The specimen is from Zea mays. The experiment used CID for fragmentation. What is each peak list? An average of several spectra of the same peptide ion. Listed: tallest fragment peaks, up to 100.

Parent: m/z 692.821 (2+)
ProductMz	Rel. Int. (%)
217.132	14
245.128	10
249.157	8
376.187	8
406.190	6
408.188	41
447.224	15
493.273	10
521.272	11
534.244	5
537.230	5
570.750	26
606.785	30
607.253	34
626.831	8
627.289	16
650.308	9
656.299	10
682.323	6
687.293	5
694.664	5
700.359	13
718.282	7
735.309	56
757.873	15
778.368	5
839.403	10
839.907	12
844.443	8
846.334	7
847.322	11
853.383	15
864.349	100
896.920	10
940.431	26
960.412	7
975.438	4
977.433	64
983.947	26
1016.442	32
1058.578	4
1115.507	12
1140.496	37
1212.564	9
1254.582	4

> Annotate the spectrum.
376.187 -> y3; 447.224 -> y4; 607.253 -> y5; 735.309 -> y6; 864.349 -> y7; 977.433 -> y8; 1140.496 -> y9; 570.750 -> y9²⁺; 627.289 -> y10²⁺; 245.128 -> b2; 408.188 -> b3; 521.272 -> b4; 650.308 -> b5; 778.368 -> b6; 718.282 -> y6-NH3; 846.334 -> y7-H2O; 847.322 -> y7-NH3; 960.412 -> y8-NH3; 217.132 -> a2; 493.273 -> a4; 406.190 -> int(YIE); 534.244 -> int(YIEQ)

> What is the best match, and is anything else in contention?
MLYIEQC(cam)ANSR [99%]

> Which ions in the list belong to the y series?
y3, y4, y5, y6, y7, y8, y9 and y10.

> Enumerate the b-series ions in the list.
b2, b3, b4, b5 and b6.

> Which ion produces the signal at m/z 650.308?
You are looking at b5 at m/z 650.308, which corresponds to the first 5 residues (MLYIE), charge 1+.